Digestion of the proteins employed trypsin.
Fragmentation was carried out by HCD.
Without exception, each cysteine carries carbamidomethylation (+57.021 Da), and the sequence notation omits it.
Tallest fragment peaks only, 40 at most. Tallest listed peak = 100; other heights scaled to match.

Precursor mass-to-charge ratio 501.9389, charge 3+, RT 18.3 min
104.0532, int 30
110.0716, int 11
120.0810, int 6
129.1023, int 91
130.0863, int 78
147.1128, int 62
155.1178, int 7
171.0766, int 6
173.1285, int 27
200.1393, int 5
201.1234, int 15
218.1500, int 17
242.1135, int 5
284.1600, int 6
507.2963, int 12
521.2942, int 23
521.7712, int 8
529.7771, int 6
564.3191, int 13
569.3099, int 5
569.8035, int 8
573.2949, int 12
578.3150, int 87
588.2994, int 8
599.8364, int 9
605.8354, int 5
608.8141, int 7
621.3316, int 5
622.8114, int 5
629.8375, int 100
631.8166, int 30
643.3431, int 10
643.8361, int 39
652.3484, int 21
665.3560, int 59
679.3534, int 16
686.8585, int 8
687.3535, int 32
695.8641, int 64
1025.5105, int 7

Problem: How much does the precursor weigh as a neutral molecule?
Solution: 1502.795 Da, from (m/z − 1.00728) × 3.

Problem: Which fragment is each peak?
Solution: 147.1128 y1+, 218.1500 y2+, 652.3484 y11++, 695.8641 y12++, 201.1234 b2+, 521.2942 b9++, 578.3150 b10++, 643.8361 b11++, 679.3534 b12++, 129.1023 y1-H2O+, 130.0863 y1-NH3+, 200.1393 y2-H2O+, 643.3431 y11-H2O++, 686.8585 y12-H2O++, 687.3535 y12-NH3++, 284.1600 b3-H2O+, 569.3099 b10-H2O++, 569.8035 b10-NH3++, 173.1285 a2+, 104.0532 imm(M)

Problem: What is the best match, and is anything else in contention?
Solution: LSTAIRRNENMAK - near certain

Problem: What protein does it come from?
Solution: Signal recognition particle subunit SRP68 (Srp68, Q8BMA6), residues 387 to 399.

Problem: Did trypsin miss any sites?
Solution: Missed cleavage count: 2; located after R6 and R7.